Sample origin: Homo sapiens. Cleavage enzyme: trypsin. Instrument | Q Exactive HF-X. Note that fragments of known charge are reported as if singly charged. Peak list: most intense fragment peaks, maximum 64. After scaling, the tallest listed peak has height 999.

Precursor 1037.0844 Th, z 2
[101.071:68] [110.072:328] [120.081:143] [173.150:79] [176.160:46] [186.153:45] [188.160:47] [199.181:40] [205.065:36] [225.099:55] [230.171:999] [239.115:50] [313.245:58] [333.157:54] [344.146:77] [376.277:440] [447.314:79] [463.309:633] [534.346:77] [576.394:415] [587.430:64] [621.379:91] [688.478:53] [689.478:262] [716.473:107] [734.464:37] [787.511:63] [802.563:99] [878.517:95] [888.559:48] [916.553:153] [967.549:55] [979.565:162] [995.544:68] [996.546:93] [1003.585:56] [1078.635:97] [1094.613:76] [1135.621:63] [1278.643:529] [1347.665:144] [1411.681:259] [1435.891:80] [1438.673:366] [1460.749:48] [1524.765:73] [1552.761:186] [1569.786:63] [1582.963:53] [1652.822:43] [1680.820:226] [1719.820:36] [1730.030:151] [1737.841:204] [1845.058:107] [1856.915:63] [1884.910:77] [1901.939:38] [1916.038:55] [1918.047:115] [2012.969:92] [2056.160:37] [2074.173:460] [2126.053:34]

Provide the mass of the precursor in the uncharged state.
The expression (m/z − 1.00728) × 2 evaluates to 2072.154 Da.

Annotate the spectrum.
376.277,y1 +K(tmt)
447.314,y2 +A
534.346,y3 +S
621.379,y4 +S
734.464,y5 +L
878.517,y7 +GS
979.565,y8 +T
1078.635,y9 +V
1435.891,y10 +K(tmt)
1582.963,y11 +F
1730.030,y12 +F
1845.058,y13 +D
344.146,b3 +LDD
995.544,b6 +FFK(tmt)
1094.613,b7 +V
967.549,a6
120.081,Imm-F
230.171,whole tag

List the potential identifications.
LDDFFK(tmt)VTGSLSSAK(tmt)
Posterior probability: 99%

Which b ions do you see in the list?
b3, b6 and b7.